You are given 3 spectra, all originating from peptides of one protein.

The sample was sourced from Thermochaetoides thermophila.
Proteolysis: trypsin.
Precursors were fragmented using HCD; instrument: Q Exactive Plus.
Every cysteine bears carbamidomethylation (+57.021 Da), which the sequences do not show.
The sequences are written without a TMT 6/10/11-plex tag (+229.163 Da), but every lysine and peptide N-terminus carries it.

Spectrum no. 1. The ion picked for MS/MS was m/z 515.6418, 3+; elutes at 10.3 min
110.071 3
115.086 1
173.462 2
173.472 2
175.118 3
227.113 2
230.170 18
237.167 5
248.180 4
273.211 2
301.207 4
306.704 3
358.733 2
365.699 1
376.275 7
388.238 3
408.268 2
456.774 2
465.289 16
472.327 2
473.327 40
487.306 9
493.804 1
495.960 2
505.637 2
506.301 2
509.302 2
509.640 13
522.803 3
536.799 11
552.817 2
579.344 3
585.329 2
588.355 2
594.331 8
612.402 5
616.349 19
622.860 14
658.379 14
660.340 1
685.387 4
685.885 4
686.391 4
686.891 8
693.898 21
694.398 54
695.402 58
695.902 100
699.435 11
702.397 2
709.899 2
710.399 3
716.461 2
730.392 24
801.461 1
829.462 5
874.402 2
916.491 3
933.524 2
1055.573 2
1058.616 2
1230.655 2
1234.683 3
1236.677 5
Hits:
1. ASVENVSRPK 0.99
Peak annotations: y(1) (376.275), y(2) (473.327), y(2)^2 (237.167), y(4) (716.461), y(4)^2 (358.733), y(5)^2 (408.268), y(6)^2 (465.289), y(7) (1058.616), y(8)^2 (579.344), y(9)^2 (622.860), b(1) (301.207), b(2) (388.238), b(3) (487.306), b(4) (616.349), b(5) (730.392), b(6) (829.462), b(7) (916.491), b(8)^2 (536.799), b(9)^2 (585.329), y(3)-NH3 (612.402), y(3)-NH3^2 (306.704), y(4)-NH3 (699.435), y(6)-NH3^2 (456.774), b(8)-NH3 (1055.573), a(1) (273.211), a(4) (588.355), a(5) (702.397), a(6) (801.461), prec-H2O^3 (509.640), tag ion (230.170)

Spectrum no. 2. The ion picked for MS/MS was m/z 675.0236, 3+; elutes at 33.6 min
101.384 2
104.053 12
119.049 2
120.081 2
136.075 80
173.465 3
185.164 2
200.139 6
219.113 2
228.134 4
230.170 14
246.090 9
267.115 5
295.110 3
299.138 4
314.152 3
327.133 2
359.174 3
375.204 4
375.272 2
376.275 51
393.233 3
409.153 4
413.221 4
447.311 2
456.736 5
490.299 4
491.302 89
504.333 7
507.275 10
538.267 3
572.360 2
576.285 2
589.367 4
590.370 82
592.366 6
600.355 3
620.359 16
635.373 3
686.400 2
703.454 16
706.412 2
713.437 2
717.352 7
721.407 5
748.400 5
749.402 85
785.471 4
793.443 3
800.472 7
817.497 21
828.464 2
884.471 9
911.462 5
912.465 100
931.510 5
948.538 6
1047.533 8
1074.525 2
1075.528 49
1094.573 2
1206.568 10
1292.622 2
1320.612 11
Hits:
1. YNLEYYMNLVDK 0.99
Peak annotations: y(1) (376.275), y(2) (491.302), y(3) (590.370), y(4) (703.454), y(5) (817.497), y(6) (948.538), b(1) (393.233), b(2) (507.275), b(3) (620.359), b(4) (749.402), b(5) (912.465), b(6) (1075.528), b(7) (1206.568), b(8) (1320.612), y(3)-H2O (572.360), y(5)-NH3 (800.472), y(6)-NH3 (931.510), y(7)-NH3 (1094.573), a(3) (592.366), a(4) (721.407), a(5) (884.471), a(6) (1047.533), a(8) (1292.622), internal NL-CO (200.139), internal NL (228.134), internal MN (246.090), internal YM-CO (267.115), internal YM (295.110), internal YY-CO (299.138), internal YY (327.133), internal MNL (359.174), internal YMN (409.153), M immonium (104.053), Y immonium (136.075), tag ion (230.170)

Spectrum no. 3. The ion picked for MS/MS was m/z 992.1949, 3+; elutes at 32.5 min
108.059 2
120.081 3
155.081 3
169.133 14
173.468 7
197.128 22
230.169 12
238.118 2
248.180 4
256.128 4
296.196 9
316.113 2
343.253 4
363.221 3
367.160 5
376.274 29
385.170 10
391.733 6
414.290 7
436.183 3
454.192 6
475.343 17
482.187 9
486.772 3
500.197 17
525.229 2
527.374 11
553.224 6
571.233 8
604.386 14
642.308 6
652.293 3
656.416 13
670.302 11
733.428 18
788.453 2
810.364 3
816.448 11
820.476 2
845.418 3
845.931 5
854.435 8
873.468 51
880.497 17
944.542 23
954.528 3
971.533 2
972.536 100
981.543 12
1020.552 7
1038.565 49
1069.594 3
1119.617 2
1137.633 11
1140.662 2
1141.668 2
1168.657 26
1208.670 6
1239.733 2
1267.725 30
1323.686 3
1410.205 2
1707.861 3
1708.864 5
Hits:
1. LAIECGVPVVPGTEDAVGTFEEVK 0.99
Peak annotations: y(1) (376.274), y(2) (475.343), y(3) (604.386), y(4) (733.428), y(5) (880.497), y(6) (981.543), y(7) (1038.565), y(8) (1137.633), y(9) (1208.670), y(10) (1323.686), y(14) (1707.861), y(14)^2 (854.435), b(1) (343.253), b(2) (414.290), b(3) (527.374), b(4) (656.416), b(5) (816.448), b(6) (873.468), b(7) (972.536), b(8) (1069.594), b(9) (1168.657), b(10) (1267.725), y(7)-H2O (1020.552), y(8)-H2O (1119.617), b(7)-H2O (954.528), a(5) (788.453), a(7) (944.542), a(9) (1140.662), a(10) (1239.733), internal PG (155.081), internal VP-CO (169.133), internal VP (197.128), internal PGT-H2O (238.118), internal PGT (256.128), internal VPV (296.196), internal EDA (316.113), internal PGTE (385.170), internal PGTED (500.197), internal PGTEDA (571.233), F immonium (120.081), tag ion (230.169), a(9)+i (1141.668), y(14)+i (1708.864)

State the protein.
Pyruvate carboxylase (CTHT_0073000, G0SHQ5, Chaetomium thermophilum).

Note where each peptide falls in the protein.
LAIECGVPVVPGTEDAVGTFEEVK (161-184), YNLEYYMNLVDK (729-740), ASVENVSRPK (1103-1112).

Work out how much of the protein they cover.
46 of the 1192 residues, or 4%.